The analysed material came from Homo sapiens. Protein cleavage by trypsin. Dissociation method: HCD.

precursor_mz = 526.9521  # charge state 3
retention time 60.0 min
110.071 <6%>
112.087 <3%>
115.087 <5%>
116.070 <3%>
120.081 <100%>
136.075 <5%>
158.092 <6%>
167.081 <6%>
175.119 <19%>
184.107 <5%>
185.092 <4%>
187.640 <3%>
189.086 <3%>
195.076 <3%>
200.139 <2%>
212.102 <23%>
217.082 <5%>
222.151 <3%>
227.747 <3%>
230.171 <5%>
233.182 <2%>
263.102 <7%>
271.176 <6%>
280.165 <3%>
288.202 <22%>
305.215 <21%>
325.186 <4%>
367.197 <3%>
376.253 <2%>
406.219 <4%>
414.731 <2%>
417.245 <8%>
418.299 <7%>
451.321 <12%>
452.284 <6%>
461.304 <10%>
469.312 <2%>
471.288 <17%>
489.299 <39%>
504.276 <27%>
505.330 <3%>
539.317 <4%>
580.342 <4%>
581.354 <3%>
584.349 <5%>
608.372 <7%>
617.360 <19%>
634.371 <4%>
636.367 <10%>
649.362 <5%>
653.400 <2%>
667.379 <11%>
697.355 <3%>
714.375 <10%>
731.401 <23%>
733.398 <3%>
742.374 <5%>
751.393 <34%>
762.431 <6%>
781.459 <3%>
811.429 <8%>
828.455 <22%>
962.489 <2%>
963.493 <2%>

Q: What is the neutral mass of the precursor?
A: From (m/z − 1.00728) × 3 we get 1577.834 Da.

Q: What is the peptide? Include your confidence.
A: [TMTpro]-PSFDPNLSELR (prob. 99%)

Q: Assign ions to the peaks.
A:
120.081 → imm. F
489.299 → b2
751.393 → b4
504.276 → y4
212.102 → internal-PN
731.401 → y6
288.202 → y2
828.455 → y7
305.215 → cleaved tag
617.360 → y5
175.119 → y1
471.288 → b2-H2O
461.304 → a2
714.375 → y6-NH3
636.367 → b3
417.245 → y3
811.429 → y7-NH3
263.102 → internal-FD
608.372 → a3
158.092 → y1-NH3
271.176 → y2-NH3
217.082 → internal-SE
184.107 → internal-PN-CO
325.186 → internal-PNL
406.219 → y7-NH3^2+
189.086 → internal-SE-CO
112.087 → imm. R-NH3
963.493 → b6 isotope
414.731 → y7^2+
962.489 → b6

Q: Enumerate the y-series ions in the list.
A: y1, y2, y3, y4, y5, y6 and y7.